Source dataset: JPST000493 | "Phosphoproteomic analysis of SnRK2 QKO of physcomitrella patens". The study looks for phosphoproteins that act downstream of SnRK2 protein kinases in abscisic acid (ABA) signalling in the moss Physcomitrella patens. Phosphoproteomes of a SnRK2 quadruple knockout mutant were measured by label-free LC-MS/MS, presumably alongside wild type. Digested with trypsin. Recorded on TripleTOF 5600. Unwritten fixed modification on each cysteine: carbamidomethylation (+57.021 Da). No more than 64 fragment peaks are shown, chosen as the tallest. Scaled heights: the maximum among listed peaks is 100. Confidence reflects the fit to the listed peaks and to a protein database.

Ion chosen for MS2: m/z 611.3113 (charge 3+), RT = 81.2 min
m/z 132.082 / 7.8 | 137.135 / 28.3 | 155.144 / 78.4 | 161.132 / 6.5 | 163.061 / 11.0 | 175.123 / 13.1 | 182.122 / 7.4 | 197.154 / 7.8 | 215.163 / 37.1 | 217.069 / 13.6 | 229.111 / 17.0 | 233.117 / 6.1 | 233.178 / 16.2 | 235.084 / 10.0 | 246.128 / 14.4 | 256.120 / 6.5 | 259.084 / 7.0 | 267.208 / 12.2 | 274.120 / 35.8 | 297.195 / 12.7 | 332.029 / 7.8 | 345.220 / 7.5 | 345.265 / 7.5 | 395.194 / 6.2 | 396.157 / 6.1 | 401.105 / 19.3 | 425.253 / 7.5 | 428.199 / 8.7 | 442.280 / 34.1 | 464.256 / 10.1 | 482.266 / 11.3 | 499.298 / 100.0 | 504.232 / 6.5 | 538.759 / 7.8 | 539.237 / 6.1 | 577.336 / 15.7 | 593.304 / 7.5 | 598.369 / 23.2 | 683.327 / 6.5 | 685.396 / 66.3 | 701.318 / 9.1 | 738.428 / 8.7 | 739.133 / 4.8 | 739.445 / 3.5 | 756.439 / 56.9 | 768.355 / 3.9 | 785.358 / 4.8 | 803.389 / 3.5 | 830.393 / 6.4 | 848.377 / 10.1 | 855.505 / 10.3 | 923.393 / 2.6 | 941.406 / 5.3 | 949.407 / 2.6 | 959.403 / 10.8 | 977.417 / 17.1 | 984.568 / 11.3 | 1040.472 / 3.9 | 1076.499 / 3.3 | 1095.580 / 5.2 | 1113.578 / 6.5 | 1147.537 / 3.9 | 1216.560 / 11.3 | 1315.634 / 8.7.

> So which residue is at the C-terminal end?
Residue: arginine (R).

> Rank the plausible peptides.
SWATSSVEEVASVGPGIR (confidence 99%)

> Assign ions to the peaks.
499.30	y5
685.40	y7
756.44	y8
274.12	b2
442.28	y4
598.37	y6
977.42	b9
246.13	a2
482.27	y5-NH3
1216.56	b12-H2O
959.40	b9-H2O
855.51	y9
848.38	b8
701.32	b7-H2O
428.20	b4-H2O
738.43	y8-H2O
1315.63	b13-H2O
345.22	y3
425.25	y4-NH3
1113.58	y11
1095.58	y11-H2O
1147.54	b11
1076.50	b10